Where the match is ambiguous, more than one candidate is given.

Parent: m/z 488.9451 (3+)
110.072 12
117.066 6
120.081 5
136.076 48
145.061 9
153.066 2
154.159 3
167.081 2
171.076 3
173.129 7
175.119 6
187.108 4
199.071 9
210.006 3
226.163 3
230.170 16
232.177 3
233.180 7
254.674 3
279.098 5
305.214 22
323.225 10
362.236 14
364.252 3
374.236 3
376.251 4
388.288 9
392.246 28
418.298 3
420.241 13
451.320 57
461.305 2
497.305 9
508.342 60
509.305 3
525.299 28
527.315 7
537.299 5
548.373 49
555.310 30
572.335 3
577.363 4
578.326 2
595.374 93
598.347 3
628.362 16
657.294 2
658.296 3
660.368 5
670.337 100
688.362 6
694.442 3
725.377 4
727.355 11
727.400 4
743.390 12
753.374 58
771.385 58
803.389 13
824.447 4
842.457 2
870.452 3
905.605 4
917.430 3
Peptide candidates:
1. [TMTpro]-SYDTVSGK[TMTpro]: 0.99
Modified residues: a TMTpro tag on the N-terminus and a TMTpro tag on K8
Calculated monoisotopic mass: 1463.8117 Da
Mass error: +1.2 ppm
Intensity explained: 67%
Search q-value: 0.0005
Protein match: Band 4.1-like protein 3 isoform X1 (EPB41L3, A0A9F5MRV5)
Precursor neutral mass: 1463.813 Da
Stretches of unproven order: none
Peak assignments:
117.07 internal SG-CO
136.08 Y immonium
145.06 internal SG
187.11 internal VS
226.16 y1²⁺
254.67 y2²⁺
279.10 internal YD
305.21 intact tag
364.25 a1
392.25 b1
451.32 y1
508.34 y2
527.32 a2
537.30 y7²⁺
555.31 b2
577.36 y3-H2O
595.37 y3
670.34 b3
694.44 y4
743.39 a4
753.37 b4-H2O
771.39 b4
842.46 a5
870.45 b5

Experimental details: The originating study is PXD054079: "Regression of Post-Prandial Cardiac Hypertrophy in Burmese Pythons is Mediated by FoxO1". In terms of species, the sample is from Python bivittatus. Sample conditions: material: heart ventricle tissue; mixed: pooled feeding timepoints (TMT multiplex). The proteins had been digested by trypsin. Instrument: Q Exactive HF-X. Fragments with a clear isotope pattern were recalculated as singly charged ions.